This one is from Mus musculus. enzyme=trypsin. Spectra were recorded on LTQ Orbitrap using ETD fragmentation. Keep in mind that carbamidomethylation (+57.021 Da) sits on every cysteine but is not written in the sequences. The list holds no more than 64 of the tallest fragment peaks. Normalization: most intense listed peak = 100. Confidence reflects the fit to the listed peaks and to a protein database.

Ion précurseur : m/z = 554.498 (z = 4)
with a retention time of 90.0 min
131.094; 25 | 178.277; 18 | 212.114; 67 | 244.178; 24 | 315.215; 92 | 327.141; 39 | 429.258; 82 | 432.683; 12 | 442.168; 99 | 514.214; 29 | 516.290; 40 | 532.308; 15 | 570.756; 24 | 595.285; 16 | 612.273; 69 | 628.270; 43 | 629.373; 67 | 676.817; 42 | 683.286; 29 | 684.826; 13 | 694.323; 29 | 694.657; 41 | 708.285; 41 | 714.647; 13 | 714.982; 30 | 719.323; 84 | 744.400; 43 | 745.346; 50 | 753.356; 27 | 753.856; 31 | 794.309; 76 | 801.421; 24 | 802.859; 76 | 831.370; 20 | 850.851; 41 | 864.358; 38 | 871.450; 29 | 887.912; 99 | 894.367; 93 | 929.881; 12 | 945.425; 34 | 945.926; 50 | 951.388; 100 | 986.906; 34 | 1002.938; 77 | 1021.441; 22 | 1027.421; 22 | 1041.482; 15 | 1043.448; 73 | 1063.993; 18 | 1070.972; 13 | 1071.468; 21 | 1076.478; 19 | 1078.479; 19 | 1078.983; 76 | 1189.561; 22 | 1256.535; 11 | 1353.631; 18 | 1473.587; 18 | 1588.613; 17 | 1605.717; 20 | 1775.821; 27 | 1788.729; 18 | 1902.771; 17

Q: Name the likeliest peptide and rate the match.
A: GHDDLGDHYLDCGDLSNALK
Probability correct: 0.99
Alternative assignments: none close

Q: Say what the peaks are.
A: y5 (532.308), z1 (131.094), z2 (244.178), z3 (315.215), z4 (429.258), z5 (516.290), z6 (629.373), z7 (744.400), z8 (801.421), z10 (1076.478), z11 (1189.561), z11++ (595.285), z12++ (676.817), z13++ (745.346), z14++ (802.859), z15++ (831.370), z16++ (887.912), z17++ (945.425), z18++ (1002.938), z19++ (1071.468), z19+++ (714.647), c2 (212.114), c3 (327.141), c4 (442.168), c6 (612.273), c8 (864.358), c8++ (432.683), c9 (1027.421), c9++ (514.214), c10++ (570.756), c11++ (628.270), c12++ (708.285), c14++ (794.309), c15++ (850.851), c16++ (894.367), c17++ (951.388), c18++ (986.906), c19++ (1043.448), z12+H (1353.631), z14+H (1605.717), z16+H (1775.821), z19+++ 13C (714.982), z17++ 13C (945.926)

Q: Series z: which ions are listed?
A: z1, z2, z3, z4, z5, z6, z7, z8, z10, z11, z12, z13, z14, z15, z16, z17, z18 and z19.

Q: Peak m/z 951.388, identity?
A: m/z 951.388 is due to c17++, that is, the first 17 residues (GHDDLGDHYLDCGDLSN), charge 2+.